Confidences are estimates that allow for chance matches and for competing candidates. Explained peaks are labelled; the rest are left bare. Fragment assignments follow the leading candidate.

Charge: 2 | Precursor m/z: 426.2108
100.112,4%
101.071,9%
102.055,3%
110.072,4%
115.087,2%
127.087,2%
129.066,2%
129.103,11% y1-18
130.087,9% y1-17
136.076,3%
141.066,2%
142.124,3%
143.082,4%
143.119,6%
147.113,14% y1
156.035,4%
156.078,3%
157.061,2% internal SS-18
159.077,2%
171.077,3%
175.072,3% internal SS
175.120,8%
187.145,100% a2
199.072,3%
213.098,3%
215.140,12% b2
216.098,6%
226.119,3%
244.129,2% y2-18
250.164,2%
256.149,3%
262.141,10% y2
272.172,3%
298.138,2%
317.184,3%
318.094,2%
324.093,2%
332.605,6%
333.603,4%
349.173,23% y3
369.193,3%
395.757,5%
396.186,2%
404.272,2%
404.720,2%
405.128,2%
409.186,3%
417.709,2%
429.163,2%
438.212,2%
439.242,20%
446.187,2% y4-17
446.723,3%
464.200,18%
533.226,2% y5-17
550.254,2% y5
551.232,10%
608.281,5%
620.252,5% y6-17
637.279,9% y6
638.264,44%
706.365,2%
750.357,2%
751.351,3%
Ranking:
1. TLSSNSDK [99%]
PTMs: none
Chemical formula: C33H58N10O16
Mass error: +4.5 ppm
Bonds covered: 5 of 7
Stretches of unproven order: T1-L2, S4-N5

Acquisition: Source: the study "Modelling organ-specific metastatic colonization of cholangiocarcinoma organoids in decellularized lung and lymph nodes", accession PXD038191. organism=Homo sapiens. Conditions of this sample: material: decellularized lung tissue. Cleavage enzyme: trypsin. Fragmentation: HCD; instrument: Orbitrap Fusion Lumos.